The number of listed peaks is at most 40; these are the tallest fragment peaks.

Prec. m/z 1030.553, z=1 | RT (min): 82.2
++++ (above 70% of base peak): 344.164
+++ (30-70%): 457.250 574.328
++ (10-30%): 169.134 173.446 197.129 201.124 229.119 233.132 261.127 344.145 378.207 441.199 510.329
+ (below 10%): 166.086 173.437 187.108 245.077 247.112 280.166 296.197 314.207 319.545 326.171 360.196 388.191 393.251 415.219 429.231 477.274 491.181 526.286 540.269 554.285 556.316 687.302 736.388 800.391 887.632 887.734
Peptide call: VEDIPVM(ox)LV (99%)
Calculated mass: 1029.5416 Da
Share of listed intensity explained: 62%
Bond coverage: 6 of 8
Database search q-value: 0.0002
Measured neutral mass: 1029.546 Da
Order not fixed by the main ion series: V1-E2, L8-V9
Annotated peaks:
344.164: internal PVM(ox)
574.328: y5
457.250: internal IPVM(ox)
344.145: b3
378.207: y3
510.329: y5-64
229.119: b2
201.124: a2
360.196: y3-18
526.286: a5
736.388: b7-64
477.274: y4
326.171: internal DIP
554.285: b5
800.391: b7
314.207: y3-64

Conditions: Sample from Homo sapiens. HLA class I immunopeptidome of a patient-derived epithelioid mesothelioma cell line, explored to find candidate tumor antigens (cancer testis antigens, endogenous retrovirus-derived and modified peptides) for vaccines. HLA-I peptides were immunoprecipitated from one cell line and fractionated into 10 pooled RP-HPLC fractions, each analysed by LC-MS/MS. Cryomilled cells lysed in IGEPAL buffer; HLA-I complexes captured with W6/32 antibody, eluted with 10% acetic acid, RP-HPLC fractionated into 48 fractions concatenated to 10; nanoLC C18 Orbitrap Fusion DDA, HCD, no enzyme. No protease was used to prepare these peptides. Acquired on Orbitrap Fusion.